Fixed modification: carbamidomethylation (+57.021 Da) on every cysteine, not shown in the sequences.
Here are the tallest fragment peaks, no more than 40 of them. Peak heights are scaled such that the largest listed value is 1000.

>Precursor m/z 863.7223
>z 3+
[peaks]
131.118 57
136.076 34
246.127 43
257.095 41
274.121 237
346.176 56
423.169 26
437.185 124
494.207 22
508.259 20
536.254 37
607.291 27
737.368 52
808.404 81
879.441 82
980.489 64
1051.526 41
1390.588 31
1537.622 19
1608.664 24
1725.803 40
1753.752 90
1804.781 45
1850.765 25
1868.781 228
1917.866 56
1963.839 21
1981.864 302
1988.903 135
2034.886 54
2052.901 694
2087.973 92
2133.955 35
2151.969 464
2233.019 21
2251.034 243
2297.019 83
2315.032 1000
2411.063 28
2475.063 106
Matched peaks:
737.37,y7
808.40,y8
879.44,y9
1868.78,y17
1981.86,y18
2052.90,y19
2151.97,y20
2315.03,y21
2475.06,y22
274.12,b2
437.19,b3
536.25,b4
607.29,b5
1850.77,y17-18
1963.84,y18-18
2034.89,y19-18
2133.96,y20-18
2297.02,y21-18
2411.06,y22-64
246.13,a2
508.26,a4
423.17,int. CYV
494.21,int. CYVA
136.08,immonium Y
Assignment: LCYVALGFEQEM(+15.99)AT(+79.97)AASSSSLEK selected as M+1
Estimated confidence: moderate, 70%
Close rivals: LCY(+79.97)VALGFEQEM(+15.99)ATAASSSSLEK selected as M+1 - very weak, 15%
Source protein: Actin, cytoplasmic 1 (Actb, Q3TIJ9)
Species: Mus musculus
Measured neutral mass: 2588.145 Da (M+1 peak)

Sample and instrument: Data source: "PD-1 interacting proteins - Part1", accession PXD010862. Sampled organism(s): Mus musculus. Recorded for this sample: material: CD4+ effector T cells; extract: Strep-Tactin affinity purification of PD-1 complexes. Digestion enzyme: trypsin. Recorded on Orbitrap Fusion Lumos. Note that fragments of known charge are reported as if singly charged.